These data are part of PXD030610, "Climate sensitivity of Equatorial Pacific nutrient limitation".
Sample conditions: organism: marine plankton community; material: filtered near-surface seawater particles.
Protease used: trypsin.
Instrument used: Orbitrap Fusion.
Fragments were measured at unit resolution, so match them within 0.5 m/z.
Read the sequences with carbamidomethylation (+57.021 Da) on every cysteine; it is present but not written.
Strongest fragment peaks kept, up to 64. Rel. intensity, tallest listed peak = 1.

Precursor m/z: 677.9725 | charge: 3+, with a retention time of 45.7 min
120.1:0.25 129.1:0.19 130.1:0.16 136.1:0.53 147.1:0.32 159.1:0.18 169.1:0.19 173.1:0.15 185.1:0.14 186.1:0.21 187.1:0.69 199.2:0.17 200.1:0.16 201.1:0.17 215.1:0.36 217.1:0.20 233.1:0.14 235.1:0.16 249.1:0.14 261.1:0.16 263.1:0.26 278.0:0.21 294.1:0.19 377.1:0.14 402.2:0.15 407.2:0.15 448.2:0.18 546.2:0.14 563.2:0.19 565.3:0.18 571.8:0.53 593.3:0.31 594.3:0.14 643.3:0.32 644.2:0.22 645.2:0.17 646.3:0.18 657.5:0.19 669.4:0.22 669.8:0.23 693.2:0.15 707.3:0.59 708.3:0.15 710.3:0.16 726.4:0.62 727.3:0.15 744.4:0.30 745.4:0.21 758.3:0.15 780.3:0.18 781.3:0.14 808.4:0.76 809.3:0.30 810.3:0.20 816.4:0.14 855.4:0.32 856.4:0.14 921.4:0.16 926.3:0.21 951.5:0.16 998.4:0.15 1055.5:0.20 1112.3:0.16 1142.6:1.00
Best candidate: FDNADFTDANLTNGELM(ox)K
Match confidence: 99%
Molecular formula: C86H130N22O33S | Theoretical neutral mass: 2030.8891 Da | Precursor mass error: +3.2 ppm | Share of listed intensity explained: 37% | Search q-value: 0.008 | Neutral mass: 2030.896 Da | Order not shown by the fragments: F1-D2, T7-D8, A9-N10, G14-E15
Fragment assignments:
| m/z | ion |
|---|---|
| 147.1 | y_1 +K |
| 294.1 | y_2 +M(ox) |
| 407.2 | y_3 +L |
| 593.3 | y_5 +GE |
| 707.3 | y_6 +N |
| 808.4 | y_7 +T |
| 921.4 | y_8 +L |
| 263.1 | b_2 +FD |
| 377.1 | b_3 +N |
| 448.2 | b_4 +A |
| 563.2 | b_5 +D |
| 710.3 | b_6 +F |
| 926.3 | b_8 +TD |
| 129.1 | y_1-H2O |
| 726.4 | y_13-H2O++ |
| 546.2 | b_5-NH3 |
| 693.2 | b_6-NH3 |
| 235.1 | a_2 |
| 120.1 | F immonium |
| 594.3 | y_5 iso1 |
| 708.3 | y_6 iso1 |
| 809.3 | y_7 iso1 |